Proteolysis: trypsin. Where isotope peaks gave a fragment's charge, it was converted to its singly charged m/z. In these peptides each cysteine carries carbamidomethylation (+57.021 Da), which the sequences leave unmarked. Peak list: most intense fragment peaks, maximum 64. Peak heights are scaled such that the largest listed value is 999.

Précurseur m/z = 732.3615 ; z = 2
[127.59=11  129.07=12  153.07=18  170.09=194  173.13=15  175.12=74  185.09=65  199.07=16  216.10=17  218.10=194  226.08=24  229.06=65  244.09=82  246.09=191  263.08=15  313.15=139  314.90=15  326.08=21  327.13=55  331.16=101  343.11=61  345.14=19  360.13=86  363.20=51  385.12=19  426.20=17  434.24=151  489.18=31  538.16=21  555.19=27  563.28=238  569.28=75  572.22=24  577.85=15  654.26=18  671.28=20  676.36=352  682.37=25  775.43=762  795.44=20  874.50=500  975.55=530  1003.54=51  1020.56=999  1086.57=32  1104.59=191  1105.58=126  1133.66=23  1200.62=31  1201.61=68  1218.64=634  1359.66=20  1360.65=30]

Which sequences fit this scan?
NMNETVVIEASTR, firm

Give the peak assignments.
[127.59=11[?]  129.07=12[?]  153.07=18[?]  170.09=194[?]  173.13=15[?]  175.12=74[y1]  185.09=65[?]  199.07=16[?]  216.10=17[int. NE-CO]  218.10=194[a2]  226.08=24[int. NE-H2O]  229.06=65[b2-NH3]  244.09=82[int. NE]  246.09=191[b2]  263.08=15[?]  313.15=139[?]  314.90=15[?]  326.08=21[?]  327.13=55[int. NET-H2O]  331.16=101[?]  343.11=61[b3-NH3]  345.14=19[int. NET]  360.13=86[b3]  363.20=51[y3]  385.12=19[?]  426.20=17[?]  434.24=151[y4]  489.18=31[b4]  538.16=21[?]  555.19=27[?]  563.28=238[y5]  569.28=75[?]  572.22=24[b5-H2O]  577.85=15[?]  654.26=18[?]  671.28=20[b6-H2O]  676.36=352[y6]  682.37=25[?]  775.43=762[y7]  795.44=20[?]  874.50=500[y8]  975.55=530[y9]  1003.54=51[?]  1020.56=999[?]  1086.57=32[y10-H2O]  1104.59=191[y10]  1105.58=126[?]  1133.66=23[?]  1200.62=31[y11-H2O]  1201.61=68[y11-NH3]  1218.64=634[y11]  1359.66=20[?]  1360.65=30[?]]

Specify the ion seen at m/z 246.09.
m/z 246.09 is labelled b2, which refers to the first 2 residues (NM), charge 1+.